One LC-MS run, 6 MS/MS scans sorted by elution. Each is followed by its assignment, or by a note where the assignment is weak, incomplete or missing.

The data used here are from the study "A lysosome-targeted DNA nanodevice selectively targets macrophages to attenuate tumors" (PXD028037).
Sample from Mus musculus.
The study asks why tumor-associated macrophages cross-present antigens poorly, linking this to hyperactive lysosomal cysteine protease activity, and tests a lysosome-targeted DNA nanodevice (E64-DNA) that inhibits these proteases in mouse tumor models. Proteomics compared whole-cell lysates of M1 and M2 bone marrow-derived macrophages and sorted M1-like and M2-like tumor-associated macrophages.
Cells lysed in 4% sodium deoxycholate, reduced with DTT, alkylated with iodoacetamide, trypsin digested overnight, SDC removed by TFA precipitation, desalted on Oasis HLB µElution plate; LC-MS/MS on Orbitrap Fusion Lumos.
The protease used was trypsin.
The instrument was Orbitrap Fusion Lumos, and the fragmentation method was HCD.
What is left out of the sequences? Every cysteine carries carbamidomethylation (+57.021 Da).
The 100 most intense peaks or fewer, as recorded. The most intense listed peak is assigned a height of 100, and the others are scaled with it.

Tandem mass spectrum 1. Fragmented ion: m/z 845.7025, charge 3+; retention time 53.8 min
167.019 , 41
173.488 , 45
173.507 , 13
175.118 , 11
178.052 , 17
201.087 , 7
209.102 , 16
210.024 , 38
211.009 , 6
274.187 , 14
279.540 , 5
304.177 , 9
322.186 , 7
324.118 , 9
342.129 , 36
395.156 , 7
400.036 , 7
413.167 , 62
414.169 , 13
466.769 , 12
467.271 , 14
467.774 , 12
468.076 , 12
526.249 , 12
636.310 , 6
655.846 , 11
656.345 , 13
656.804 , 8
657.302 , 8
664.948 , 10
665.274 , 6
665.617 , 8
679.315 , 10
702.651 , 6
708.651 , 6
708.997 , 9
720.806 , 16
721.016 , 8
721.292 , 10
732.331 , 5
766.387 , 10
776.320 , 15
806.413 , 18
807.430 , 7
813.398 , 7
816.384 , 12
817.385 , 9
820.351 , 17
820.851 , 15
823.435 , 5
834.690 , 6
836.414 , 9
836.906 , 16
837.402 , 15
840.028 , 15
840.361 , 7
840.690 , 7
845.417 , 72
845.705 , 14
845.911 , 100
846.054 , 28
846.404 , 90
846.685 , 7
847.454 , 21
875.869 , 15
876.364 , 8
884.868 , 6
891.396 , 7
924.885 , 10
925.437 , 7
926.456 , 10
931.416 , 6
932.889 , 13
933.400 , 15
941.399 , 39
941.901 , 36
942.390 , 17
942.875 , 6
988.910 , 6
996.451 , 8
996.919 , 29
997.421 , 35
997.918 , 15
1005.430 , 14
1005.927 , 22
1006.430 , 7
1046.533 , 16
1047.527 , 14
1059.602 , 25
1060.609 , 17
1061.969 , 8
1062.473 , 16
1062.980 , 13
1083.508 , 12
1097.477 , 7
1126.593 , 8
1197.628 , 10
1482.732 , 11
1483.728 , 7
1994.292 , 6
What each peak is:
- y(1)+ +R, 175.118
- y(6)+, 679.315
- y(7)+ +H, 816.384
- y(8)+ +D, 931.416
- y(12)++, 720.806
- y(14)++ +AQ, 820.351
- y(16)++ +NQ, 941.399
- y(17)++ +Q, 1005.430
- y(18)++ +L, 1061.969
- y(19)++ +A, 1097.477
- b(3)+ +[Gln->pyro-Glu]-QTE, 342.129
- b(4)+ +A, 413.167
- b(5)+ +L, 526.249
- y(13)-NH3++, 776.320
- y(15)-NH3++, 875.869
- y(16)-NH3++, 932.889
- y(17)-NH3++, 996.919
- b(3)-H2O+, 324.118
- b(4)-H2O+, 395.156
- b(6)-H2O+, 636.310
- prec-NH3+++, 840.028
- prec+++, 845.705
- b(4)+ isotope, 414.169
- y(7)+ isotope, 817.385
- y(14)++ isotope, 820.851
- prec-NH3+++ isotope, 840.361
- prec-NH3+++ 2nd isotope, 840.690
- y(15)-NH3++ isotope, 876.364
- y(16)++ isotope, 941.901
- y(17)-NH3++ isotope, 997.421
- y(17)-NH3++ 2nd isotope, 997.918
- y(17)++ isotope, 1005.927
- y(17)++ 2nd isotope, 1006.430
- y(18)++ isotope, 1062.473
- y(18)++ 2nd isotope, 1062.980
Proposed peptide: [Gln->pyro-Glu]-QTEALQNQAQHQEDDHSQMGTR (very high)
Share of listed intensity explained: 36%
Taxon: Mus musculus
Order not fixed by the main ion series: Q1-E3, N7-Q8, A9-Q10, H11-D14, S17-T21

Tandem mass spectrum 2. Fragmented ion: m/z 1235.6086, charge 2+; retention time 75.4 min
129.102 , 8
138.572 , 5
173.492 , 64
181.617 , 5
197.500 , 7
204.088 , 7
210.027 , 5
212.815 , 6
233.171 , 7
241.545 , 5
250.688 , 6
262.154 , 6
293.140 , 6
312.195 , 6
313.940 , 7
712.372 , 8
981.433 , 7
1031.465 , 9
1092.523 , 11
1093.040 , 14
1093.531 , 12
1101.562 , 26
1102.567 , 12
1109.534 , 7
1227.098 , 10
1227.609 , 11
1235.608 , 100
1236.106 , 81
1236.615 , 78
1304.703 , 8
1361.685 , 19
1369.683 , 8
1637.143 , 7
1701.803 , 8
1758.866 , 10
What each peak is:
- y(10)+, 1101.562
- y(12)+ +PY, 1361.685
- y(15)+ +GPW, 1701.803
- y(16)+ +G, 1758.866
- y(20)++, 1092.523
- b(7)+, 712.372
- b(11)+, 1109.534
- prec-NH3++, 1227.098
- prec++, 1235.608
- y(10)+ isotope, 1102.567
- prec-NH3++ isotope, 1227.609
- prec++ isotope, 1236.106
- prec++ 2nd isotope, 1236.615
Proposed peptide: TGKPEAQGGPWPYPSSQTQQAVR (low)

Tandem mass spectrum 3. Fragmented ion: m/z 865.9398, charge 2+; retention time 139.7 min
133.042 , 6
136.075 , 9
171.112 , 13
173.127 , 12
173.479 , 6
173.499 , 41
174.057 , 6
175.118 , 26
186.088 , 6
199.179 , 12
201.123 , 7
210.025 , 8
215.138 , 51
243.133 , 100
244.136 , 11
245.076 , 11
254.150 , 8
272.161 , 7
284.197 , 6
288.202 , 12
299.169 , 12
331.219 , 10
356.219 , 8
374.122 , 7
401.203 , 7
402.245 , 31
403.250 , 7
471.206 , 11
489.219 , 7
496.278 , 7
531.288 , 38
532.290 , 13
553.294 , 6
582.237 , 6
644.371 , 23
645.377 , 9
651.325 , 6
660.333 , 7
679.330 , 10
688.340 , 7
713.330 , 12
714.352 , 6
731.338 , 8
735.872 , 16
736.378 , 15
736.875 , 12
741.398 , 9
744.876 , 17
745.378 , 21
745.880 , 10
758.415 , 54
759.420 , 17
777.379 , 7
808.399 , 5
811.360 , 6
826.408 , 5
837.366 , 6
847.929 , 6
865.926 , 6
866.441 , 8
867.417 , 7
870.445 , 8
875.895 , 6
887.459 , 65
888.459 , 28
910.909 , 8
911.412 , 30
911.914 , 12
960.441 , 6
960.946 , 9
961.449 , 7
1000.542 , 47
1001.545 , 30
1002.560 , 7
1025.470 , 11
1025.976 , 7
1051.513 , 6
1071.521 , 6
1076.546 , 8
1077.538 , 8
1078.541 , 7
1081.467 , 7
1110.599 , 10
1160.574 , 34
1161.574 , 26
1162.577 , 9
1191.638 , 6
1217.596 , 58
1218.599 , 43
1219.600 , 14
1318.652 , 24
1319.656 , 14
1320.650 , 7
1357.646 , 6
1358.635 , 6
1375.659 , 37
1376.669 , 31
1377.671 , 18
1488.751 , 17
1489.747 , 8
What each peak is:
- y(1)+ +R, 175.118
- y(2)+ +L, 288.202
- y(3)+ +N, 402.245
- y(4)+ +E, 531.288
- y(5)+ +L, 644.371
- y(6)+ +N, 758.415
- y(7)+ +E, 887.459
- y(8)+ +L, 1000.542
- y(9)+ +C, 1160.574
- y(10)+ +G, 1217.596
- y(11)+ +T, 1318.652
- y(12)+ +G, 1375.659
- y(12)++, 688.340
- y(13)+ +L, 1488.751
- y(13)++, 744.876
- b(2)+ +LE, 243.133
- b(3)+ +L, 356.219
- b(7)+, 731.338
- y(6)-NH3+, 741.398
- y(12)-H2O+, 1357.646
- y(12)-H2O++, 679.330
- y(13)-H2O++, 735.872
- b(5)-H2O+, 496.278
- b(6)-H2O+, 553.294
- b(7)-H2O+, 713.330
- b(8)-H2O+, 826.408
- a(2)+, 215.138
- internal LG, 171.112
- internal LGT-H2O, 254.150
- internal LGT, 272.161
- internal ELGT, 401.203
- imm. C(cam), 133.042
- b(2)+ isotope, 244.136
- y(3)+ isotope, 403.250
- y(4)+ isotope, 532.290
- y(5)+ isotope, 645.377
- y(13)-H2O++ isotope, 736.378
- y(13)-H2O++ 2nd isotope, 736.875
- y(13)++ isotope, 745.378
- y(13)++ 2nd isotope, 745.880
- y(6)+ isotope, 759.420
- y(7)+ isotope, 888.459
- y(8)+ isotope, 1001.545
- y(9)+ isotope, 1161.574
- y(9)+ 2nd isotope, 1162.577
- y(10)+ isotope, 1218.599
- y(10)+ 2nd isotope, 1219.600
- y(11)+ isotope, 1319.656
- y(11)+ 2nd isotope, 1320.650
- y(12)+ isotope, 1376.669
- y(12)+ 2nd isotope, 1377.671
- y(13)+ isotope, 1489.747
Proposed peptide: LELGTGCLENLENLR (very high)
Share of listed intensity explained: 72%
Taxon: Mus musculus
Order not fixed by the main ion series: L1-E2

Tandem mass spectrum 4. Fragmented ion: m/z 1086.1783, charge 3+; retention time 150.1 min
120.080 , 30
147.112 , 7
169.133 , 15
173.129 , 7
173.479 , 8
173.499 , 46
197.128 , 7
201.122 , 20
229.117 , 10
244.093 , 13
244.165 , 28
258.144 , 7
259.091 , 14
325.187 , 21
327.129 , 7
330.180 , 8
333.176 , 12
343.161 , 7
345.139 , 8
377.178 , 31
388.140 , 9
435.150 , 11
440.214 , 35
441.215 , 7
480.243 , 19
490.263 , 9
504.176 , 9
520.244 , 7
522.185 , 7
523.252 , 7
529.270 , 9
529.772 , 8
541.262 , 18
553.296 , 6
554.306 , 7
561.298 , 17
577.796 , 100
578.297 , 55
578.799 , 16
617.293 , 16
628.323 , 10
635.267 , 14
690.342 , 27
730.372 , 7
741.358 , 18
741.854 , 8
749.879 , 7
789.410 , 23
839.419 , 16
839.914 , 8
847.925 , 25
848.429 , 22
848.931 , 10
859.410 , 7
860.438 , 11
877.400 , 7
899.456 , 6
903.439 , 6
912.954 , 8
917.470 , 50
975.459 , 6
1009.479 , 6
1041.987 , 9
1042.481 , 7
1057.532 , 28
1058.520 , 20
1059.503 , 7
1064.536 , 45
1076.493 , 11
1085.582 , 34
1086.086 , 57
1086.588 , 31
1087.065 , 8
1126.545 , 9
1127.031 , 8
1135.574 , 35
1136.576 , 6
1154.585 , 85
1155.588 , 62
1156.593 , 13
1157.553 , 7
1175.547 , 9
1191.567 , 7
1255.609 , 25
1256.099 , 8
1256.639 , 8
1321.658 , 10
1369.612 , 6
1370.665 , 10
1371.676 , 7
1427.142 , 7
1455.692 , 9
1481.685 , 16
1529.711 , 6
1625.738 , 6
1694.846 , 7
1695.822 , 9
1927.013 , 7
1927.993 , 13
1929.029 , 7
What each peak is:
- y(1)+ +K, 147.112
- y(3)+ +GE, 333.176
- y(4)+ +F, 480.243
- y(5)+ +H, 617.293
- y(9)+, 1057.532
- y(9)++, 529.270
- y(10)+ +P, 1154.585
- y(10)++, 577.796
- y(11)+ +T, 1255.609
- y(11)++, 628.323
- y(12)+ +D, 1370.665
- y(15)+ +PVQ, 1694.846
- y(15)++, 847.925
- y(20)++, 1126.545
- b(2)+ +LS, 201.122
- b(5)+ +FGD, 520.244
- b(6)+ +D, 635.267
- b(8)+ +IE, 877.400
- b(10)+ +QA, 1076.493
- b(11)+ +V, 1175.547
- y(2)-H2O+, 258.144
- y(13)-NH3+, 1481.685
- y(13)-NH3++, 741.358
- y(15)-NH3++, 839.419
- y(16)-H2O++, 903.439
- b(3)-H2O+, 330.180
- b(11)-H2O+, 1157.553
- a(2)+, 173.129
- internal PV-CO, 169.133
- internal PV, 197.128
- internal DI, 229.117
- internal EE, 259.091
- internal PVQ, 325.187
- internal QDT-H2O, 327.129
- internal VQD, 343.161
- internal QDT, 345.139
- internal FGDD, 435.150
- internal PVQD, 440.214
- internal PVQDT, 541.262
- internal PTELH, 578.297
- imm. F, 120.080
- internal PVQD isotope, 441.215
- y(9)++ isotope, 529.772
- y(13)-NH3++ isotope, 741.854
- y(15)-NH3++ isotope, 839.914
- y(15)++ isotope, 848.429
- y(15)++ 2nd isotope, 848.931
- y(10)+ isotope, 1155.588
- y(10)+ 2nd isotope, 1156.593
- y(12)+ isotope, 1371.676
Proposed peptide: LSFGDDIEQAVEEEPVQDTPPTELHFGEK (very high)
Share of listed intensity explained: 55%
Taxon: Mus musculus
Order not fixed by the main ion series: L1-S2, F3-D5, I7-E8, P15-Q17, P21-L24, G27-E28
Likely also present: DQGSCGSCWAFGAVEAISDR (2+), giving b(2)+ 244.093, y(3)+ 377.178, y(4)+ 490.263, y(5)+ 561.298, y(6)+ 690.342, y(7)+ 789.410, y(9)+ 917.470, y(10)+ 1064.536, y(11)+ 1135.574, y(12)+ 1321.658, y(15)+ 1625.738

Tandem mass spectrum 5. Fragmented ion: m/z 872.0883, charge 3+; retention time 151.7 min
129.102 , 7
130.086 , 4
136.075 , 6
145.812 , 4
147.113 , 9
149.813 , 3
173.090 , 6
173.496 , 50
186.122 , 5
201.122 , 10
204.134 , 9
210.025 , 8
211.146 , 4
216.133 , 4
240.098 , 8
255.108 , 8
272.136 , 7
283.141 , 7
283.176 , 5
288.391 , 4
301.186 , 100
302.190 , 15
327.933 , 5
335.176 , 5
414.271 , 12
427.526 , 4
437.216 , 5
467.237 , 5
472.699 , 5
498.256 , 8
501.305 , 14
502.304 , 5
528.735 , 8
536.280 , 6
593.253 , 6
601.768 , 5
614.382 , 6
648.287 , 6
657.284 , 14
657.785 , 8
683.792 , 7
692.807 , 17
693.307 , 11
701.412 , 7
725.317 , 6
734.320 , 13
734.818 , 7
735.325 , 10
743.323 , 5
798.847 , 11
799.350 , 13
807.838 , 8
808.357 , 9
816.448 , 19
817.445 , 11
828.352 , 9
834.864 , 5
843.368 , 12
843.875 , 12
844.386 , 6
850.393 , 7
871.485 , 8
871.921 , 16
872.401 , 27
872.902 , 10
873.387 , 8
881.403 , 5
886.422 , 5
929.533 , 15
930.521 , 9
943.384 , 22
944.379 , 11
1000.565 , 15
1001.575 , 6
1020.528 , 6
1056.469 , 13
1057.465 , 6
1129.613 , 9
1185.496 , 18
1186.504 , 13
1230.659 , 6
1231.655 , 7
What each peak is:
- y(1)+ +K, 147.113
- y(2)+ +G, 204.134
- y(3)+ +P, 301.186
- y(4)+ +L, 414.271
- y(5)+ +S, 501.305
- y(6)+ +I, 614.382
- y(7)+ +S, 701.412
- y(8)+ +D, 816.448
- y(9)+ +L, 929.533
- y(10)+ +A, 1000.565
- y(11)+ +E, 1129.613
- y(12)+ +T, 1230.659
- b(2)+ +DR, 272.136
- b(8)+, 828.352
- b(9)+ +D, 943.384
- b(10)+ +L, 1056.469
- b(10)++, 528.735
- b(11)+ +E, 1185.496
- b(11)++, 593.253
- b(12)++ +Q, 657.284
- b(13)++ +A, 692.807
- b(14)++ +T, 743.323
- b(15)++ +E, 807.838
- b(16)++ +A, 843.368
- y(1)-H2O+, 129.102
- y(1)-NH3+, 130.086
- y(2)-H2O+, 186.122
- y(3)-H2O+, 283.176
- b(2)-NH3+, 255.108
- b(12)-H2O++, 648.287
- b(13)-H2O++, 683.792
- b(14)-H2O++, 734.320
- b(15)-H2O++, 798.847
- b(15)-NH3++, 799.350
- b(16)-NH3++, 834.864
- internal SI, 201.122
- internal LP, 211.146
- y(3)+ isotope, 302.190
- y(5)+ isotope, 502.304
- b(12)++ isotope, 657.785
- b(13)++ isotope, 693.307
- b(14)-H2O++ isotope, 734.818
- b(14)-H2O++ 2nd isotope, 735.325
- y(8)+ isotope, 817.445
- b(16)++ isotope, 843.875
- y(10)+ isotope, 1001.575
- b(10)+ isotope, 1057.465
- b(11)+ isotope, 1186.504
- y(12)+ isotope, 1231.655
Proposed peptide: DRPGTGEDDLEQATEALDSISLPGK (very high)
Share of listed intensity explained: 67%
Taxon: Mus musculus
Order not fixed by the main ion series: D1-R2, P3-D8

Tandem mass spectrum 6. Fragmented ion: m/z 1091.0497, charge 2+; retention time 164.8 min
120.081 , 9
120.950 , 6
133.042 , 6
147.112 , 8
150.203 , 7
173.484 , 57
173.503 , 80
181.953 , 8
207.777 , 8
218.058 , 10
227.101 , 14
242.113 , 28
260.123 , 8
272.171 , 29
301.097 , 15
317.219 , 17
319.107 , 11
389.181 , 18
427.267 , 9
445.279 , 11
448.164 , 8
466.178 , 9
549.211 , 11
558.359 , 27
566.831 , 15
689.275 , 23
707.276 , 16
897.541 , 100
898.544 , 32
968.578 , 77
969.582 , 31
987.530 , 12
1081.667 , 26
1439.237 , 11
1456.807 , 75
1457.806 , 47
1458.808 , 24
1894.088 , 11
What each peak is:
- y(1)+ +K, 147.112
- y(3)+ +GL, 317.219
- y(4)+ +Q, 445.279
- y(5)+ +L, 558.359
- y(8)+ +PEI, 897.541
- y(9)+ +A, 968.578
- y(10)+ +I, 1081.667
- y(13)+ +PDY, 1456.807
- b(3)+ +AST, 260.123
- y(4)-H2O+, 427.267
- b(3)-H2O+, 242.113
- b(4)-H2O+, 389.181
- b(5)-H2O+, 549.211
- b(7)-H2O+, 707.276
- internal CG, 218.058
- internal PE, 227.101
- internal CGT-H2O, 301.097
- internal CGT, 319.107
- internal TFCG, 466.178
- imm. F, 120.081
- imm. C(cam), 133.042
- y(8)+ isotope, 898.544
- y(9)+ isotope, 969.582
- y(13)+ isotope, 1457.806
- y(13)+ 2nd isotope, 1458.808
Proposed peptide: ASTFCGTPDYIAPEILQGLK (high)
Share of listed intensity explained: 70%
Taxon: Mus musculus
Order not fixed by the main ion series: A1-T3, F4-T7, P8-Y10, P13-I15, G18-L19